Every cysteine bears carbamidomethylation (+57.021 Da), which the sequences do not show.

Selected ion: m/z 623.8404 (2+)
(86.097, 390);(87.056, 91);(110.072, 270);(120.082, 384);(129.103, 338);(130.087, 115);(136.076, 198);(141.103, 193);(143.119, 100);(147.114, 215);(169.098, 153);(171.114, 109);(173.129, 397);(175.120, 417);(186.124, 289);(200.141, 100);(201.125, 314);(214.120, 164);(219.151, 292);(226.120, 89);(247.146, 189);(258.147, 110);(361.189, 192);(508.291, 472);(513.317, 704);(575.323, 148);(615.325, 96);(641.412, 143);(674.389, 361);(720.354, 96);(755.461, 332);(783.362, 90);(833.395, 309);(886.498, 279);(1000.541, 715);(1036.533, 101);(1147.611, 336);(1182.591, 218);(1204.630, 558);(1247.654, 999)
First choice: VFNMNKPGALR
P(correct): 99%
Alternative assignments: none found
Mods: none
Formula: C55H91N17O14S
Monoisotopic mass: 1245.6652 Da
Error: +0.8 ppm
Intensity explained: 42%
Residues the ladder does not order: P7-L10
Peaks accounted for: 86.097 immonium L/I; 87.056 immonium N; 120.082 immonium F; 175.120 y1; 219.151 a2; 226.120 int. PGA; 247.146 b2; 361.189 b3; 513.317 y5; 615.325 p-17^2; 641.412 y6; 755.461 y7; 886.498 y8; 1000.541 y9; 1147.611 y10

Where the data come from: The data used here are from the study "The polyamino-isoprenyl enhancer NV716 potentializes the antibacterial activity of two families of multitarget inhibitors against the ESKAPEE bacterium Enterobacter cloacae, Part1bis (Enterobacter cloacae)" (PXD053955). The sample comes from Enterobacter cloacae. Protease used: trypsin. The measurements were made on Q Exactive Plus. Multiply charged fragments may be listed at their singly charged m/z, since the data were charge-deconvoluted.